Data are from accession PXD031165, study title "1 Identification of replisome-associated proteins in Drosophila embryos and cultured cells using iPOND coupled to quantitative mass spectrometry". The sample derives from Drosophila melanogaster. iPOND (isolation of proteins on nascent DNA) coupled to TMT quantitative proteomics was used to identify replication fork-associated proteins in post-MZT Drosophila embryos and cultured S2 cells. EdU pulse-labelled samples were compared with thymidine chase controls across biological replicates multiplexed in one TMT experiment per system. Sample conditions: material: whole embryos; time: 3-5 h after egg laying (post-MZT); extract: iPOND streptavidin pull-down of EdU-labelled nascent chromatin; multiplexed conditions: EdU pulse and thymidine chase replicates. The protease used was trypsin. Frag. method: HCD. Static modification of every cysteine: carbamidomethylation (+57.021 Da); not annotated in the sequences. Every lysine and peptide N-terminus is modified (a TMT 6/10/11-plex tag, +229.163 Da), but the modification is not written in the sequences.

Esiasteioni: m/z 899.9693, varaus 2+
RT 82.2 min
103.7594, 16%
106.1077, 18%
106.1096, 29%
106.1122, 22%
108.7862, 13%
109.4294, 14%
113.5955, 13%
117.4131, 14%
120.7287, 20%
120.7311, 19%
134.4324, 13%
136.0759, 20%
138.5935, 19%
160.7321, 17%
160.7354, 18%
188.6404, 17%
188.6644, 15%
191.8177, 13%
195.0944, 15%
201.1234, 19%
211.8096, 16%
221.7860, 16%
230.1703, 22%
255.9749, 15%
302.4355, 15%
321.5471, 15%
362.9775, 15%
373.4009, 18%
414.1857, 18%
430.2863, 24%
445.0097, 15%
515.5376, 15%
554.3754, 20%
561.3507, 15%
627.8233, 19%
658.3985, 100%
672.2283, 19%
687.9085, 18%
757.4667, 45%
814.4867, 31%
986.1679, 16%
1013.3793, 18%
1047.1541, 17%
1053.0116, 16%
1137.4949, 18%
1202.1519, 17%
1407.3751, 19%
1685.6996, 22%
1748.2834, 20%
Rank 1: TVLDVGCGTGILSMF (prob. 55%)
Neutral mass: 1797.924 Da
What each peak is: 430.2863 = b2; 658.3985 = b4; 757.4667 = b5; 814.4867 = b6; 230.1703 = whole tag